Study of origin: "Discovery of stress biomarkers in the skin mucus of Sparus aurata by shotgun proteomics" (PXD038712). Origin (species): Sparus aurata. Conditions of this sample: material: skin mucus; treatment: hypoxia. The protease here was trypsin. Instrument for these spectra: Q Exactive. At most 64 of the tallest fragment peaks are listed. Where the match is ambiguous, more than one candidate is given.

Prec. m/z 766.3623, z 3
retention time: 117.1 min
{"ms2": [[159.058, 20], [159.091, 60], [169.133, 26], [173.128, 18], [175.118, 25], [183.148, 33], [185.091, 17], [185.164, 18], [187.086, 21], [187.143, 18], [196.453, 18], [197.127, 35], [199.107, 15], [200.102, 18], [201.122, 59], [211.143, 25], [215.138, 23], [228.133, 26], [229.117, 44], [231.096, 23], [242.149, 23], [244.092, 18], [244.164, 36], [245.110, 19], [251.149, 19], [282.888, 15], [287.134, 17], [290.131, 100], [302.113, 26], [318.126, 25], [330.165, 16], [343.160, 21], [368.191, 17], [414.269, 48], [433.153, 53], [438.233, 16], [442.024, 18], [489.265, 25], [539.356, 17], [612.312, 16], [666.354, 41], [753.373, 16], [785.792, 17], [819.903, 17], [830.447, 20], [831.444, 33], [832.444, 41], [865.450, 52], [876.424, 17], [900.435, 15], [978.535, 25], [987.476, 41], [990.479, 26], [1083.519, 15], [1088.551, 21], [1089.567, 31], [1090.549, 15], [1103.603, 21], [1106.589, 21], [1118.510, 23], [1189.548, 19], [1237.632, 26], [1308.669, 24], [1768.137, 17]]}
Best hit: MWDLNSNQAMQIAQHDGPIK
Confidence: confident, 98%
Mods: none | Formula: C98H153N29O31S2 | Calculated mass: 2296.0729 Da | Matched intensity: 35% | Bonds covered: 11 of 19 | From protein: Rae1 protein homolog (RAE1, A0A671TL94) | Residues: 112-131 | Taxon: Sparus aurata | Order not shown by the fragments: N5-Q8, A13-Q14, H15-D16, G17-K20
Fragment annotation: y4 414.269; y6 666.354; y8 865.450; y9 978.535; y10 1106.589; y11 1237.632; y12 1308.669; y16²⁺ 876.424; y18²⁺ 990.479; y19²⁺ 1083.519; b2 318.126; b3 433.153; y10-NH3 1089.567; a2 290.131; DLN internal 343.160; W immonium 159.091